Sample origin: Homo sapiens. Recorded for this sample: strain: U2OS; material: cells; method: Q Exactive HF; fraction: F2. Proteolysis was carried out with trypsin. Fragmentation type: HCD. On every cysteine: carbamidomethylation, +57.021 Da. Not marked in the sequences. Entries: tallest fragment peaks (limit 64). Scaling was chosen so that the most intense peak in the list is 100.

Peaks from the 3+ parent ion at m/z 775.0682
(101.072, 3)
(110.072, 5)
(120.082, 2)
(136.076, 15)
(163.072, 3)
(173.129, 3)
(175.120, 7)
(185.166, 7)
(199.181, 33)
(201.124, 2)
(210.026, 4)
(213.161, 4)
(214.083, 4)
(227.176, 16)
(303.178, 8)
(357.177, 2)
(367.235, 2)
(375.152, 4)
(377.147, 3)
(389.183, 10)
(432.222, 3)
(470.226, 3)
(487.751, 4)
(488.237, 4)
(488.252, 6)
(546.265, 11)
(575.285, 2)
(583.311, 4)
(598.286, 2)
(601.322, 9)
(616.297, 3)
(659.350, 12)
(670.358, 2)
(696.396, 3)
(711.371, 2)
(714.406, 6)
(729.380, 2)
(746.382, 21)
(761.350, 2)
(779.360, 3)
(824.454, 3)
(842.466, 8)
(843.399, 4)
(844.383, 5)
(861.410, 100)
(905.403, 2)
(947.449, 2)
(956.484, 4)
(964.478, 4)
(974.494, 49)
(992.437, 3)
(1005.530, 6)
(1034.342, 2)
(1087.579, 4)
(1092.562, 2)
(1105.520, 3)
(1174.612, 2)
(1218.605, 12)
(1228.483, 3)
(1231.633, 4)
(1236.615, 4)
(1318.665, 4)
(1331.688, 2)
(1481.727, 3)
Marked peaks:
175.120: y1 +R
303.178: y2 +Q
432.222: y3 +E
546.265: y4 +N
659.350: y5 +L
746.382: y6 +S
861.410: y7 +N[+0.9840]
974.494: y8 +L
487.751: y8 2+
1087.579: y9 +L
1174.612: y10 +S
1231.633: y11 +G
1318.665: y12 +S
1481.727: y13 +Y
227.176: b2 +LI
601.322: b6
714.406: b7 +I
842.466: b8 +Q
1005.530: b9 +Y
1092.562: b10 +S
1236.615: b12 +GS
843.399: y7-H2O
844.383: y7-NH3
956.484: y8-H2O
367.235: b4-H2O
583.311: b6-H2O
696.396: b7-H2O
824.454: b8-H2O
1218.605: b12-H2O
1331.688: b13-H2O
199.181: a2
173.129: int(IS-CO)
201.124: int(IS)
357.177: int(DIQ)
375.152: int(SATD)
101.072: imm Q
136.076: imm Y
Potential peptides:
1) LISATDIQYSGSLLN[+0.9840]SLNEQR (confident, 99%)
Modifications: deamidation on N15
Molecular formula: C99H163N27O37
Calculated mass: 2322.1703 Da
Error: +5.4 ppm
Intensity explained: 80%
Bonds covered: 16 of 20
Protein: Transcriptional regulator Kaiso (ZBTB33, Q86T24)
Precursor neutral mass: 2322.183 Da